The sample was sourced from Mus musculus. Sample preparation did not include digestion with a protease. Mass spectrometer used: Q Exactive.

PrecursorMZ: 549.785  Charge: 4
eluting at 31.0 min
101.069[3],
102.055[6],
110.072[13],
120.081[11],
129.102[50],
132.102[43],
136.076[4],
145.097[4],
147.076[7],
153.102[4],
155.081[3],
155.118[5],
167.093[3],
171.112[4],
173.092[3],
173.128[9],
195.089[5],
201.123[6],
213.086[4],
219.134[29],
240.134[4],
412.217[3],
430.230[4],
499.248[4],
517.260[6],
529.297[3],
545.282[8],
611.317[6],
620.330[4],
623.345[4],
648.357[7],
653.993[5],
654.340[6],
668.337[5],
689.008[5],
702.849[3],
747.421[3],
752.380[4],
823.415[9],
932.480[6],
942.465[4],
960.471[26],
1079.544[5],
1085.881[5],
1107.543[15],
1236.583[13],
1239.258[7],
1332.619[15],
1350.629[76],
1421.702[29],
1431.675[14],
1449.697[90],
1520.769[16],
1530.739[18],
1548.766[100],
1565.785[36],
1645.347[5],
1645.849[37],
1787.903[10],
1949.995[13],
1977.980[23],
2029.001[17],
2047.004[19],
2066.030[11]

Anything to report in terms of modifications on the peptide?
The answer is no.

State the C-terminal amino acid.
Leucine or isoleucine, L/I.

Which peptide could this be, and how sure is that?
EARKNSHHFENVVKETASL (99%)

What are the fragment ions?
a1 (102.06), imm. H (110.07), imm. F (120.08), y1 (132.10), a2 (173.09), y2-H2O (201.12), y2 (219.13), int(KETA) (430.23), precursor-H2O⁴⁺ (545.28), y6 (648.36), b18³⁺ (689.01), y7 (747.42), b7 (823.42), a8 (932.48), b8-H2O (942.47), b8 (960.47), a9 (1079.54), b9 (1107.54), b10 (1236.58), b11-H2O (1332.62), b11 (1350.63), a12 (1421.70), b12-H2O (1431.68), b12 (1449.70), a13 (1520.77), b13 (1548.77), b15-H2O (1787.90), a17 (1950.00), b17 (1977.98), b18-H2O (2047.00)

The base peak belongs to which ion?
mz=1548.766; ion=b13; description=the first 13 residues (EARKNSHHFENVV), charge 1+

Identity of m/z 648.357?
Peak m/z 648.357 -> y6: the last 6 residues (KETASL), charge 1+.

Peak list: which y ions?
y1, y2, y6 and y7.

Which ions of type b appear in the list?
b7, b8, b9, b10, b11, b12, b13, b17 and b18.